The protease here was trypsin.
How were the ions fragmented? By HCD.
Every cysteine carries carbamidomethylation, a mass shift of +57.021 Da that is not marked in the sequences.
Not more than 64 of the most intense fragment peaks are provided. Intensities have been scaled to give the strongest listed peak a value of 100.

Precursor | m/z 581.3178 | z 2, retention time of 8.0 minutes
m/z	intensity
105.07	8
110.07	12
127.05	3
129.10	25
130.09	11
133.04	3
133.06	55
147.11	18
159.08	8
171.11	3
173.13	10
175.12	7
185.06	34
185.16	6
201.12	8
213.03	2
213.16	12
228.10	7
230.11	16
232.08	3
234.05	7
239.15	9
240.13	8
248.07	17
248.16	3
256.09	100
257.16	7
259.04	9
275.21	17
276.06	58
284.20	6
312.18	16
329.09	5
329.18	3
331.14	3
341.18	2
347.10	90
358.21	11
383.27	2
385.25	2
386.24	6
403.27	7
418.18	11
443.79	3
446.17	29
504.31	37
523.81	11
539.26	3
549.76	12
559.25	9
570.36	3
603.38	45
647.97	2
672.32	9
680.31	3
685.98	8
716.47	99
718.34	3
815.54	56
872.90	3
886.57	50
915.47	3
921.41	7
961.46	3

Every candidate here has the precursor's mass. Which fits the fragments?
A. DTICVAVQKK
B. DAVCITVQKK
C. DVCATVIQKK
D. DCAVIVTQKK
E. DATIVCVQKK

D, which is DCAVIVTQKK. How many b and y ions match? 4 for A, 8 for B, 6 for C, 14 for D and 4 for E.

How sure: near certain
Assignments:
| m/z | ion |
|---|---|
| 716.47 | y6 |
| 347.10 | b3 |
| 276.06 | b2 |
| 815.54 | y7 |
| 886.57 | y8 |
| 603.38 | y5 |
| 504.31 | y4 |
| 446.17 | b4 |
| 129.10 | y1-H2O |
| 147.11 | y1 |
| 275.21 | y2 |
| 248.07 | a2 |
| 230.11 | int. TQ |
| 213.16 | int. VI |
| 130.09 | y1-NH3 |
| 523.81 | y9²⁺ |
| 418.18 | a4 |
| 358.21 | int. TQK |
| 173.13 | int. VT-CO |
| 559.25 | b5 |
| 201.12 | int. VT |
| 403.27 | y3 |
| 257.16 | int. QK |
| 386.24 | y3-NH3 |
| 185.16 | int. VI-CO |
| 284.20 | int. AVI |
| 329.09 | b3-H2O |
| 331.14 | int. CAV |
| 329.18 | int. VTQ |
| 443.79 | y8²⁺ |
| 171.11 | int. AV |
| 133.04 | imm. C(cam) |
| 232.08 | int. CA |
| 383.27 | int. AVIV |
| 385.25 | y3-H2O |